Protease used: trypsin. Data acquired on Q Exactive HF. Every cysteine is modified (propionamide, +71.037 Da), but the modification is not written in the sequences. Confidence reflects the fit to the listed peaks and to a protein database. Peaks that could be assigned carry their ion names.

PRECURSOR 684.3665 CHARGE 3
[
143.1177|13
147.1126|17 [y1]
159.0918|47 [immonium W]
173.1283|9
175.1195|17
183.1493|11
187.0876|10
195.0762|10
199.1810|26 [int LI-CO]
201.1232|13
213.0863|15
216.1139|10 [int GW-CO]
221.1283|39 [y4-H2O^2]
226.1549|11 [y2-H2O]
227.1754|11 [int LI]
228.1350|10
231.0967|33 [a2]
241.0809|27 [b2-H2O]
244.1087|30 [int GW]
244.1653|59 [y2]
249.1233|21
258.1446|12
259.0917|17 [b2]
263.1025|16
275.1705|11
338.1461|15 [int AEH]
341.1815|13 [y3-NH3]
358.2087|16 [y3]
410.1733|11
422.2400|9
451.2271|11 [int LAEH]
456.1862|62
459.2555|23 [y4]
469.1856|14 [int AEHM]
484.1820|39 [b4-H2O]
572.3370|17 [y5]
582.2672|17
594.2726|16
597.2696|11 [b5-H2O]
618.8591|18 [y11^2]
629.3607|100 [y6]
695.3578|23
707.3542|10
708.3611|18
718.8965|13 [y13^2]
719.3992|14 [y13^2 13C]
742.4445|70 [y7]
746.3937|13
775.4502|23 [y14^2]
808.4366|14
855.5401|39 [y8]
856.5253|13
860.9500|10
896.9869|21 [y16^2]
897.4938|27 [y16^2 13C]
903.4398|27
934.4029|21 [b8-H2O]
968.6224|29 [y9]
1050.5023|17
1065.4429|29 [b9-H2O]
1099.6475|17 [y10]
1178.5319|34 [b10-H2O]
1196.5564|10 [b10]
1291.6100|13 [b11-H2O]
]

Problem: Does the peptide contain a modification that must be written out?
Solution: No, nothing to report.

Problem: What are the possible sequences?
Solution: EEGWLAEHMLILGITNPK [strong, 90%]

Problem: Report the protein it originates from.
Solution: Phosphoenolpyruvate carboxykinase, cytosolic [GTP] (PCK1, Q8HYZ4), residues 257 to 274.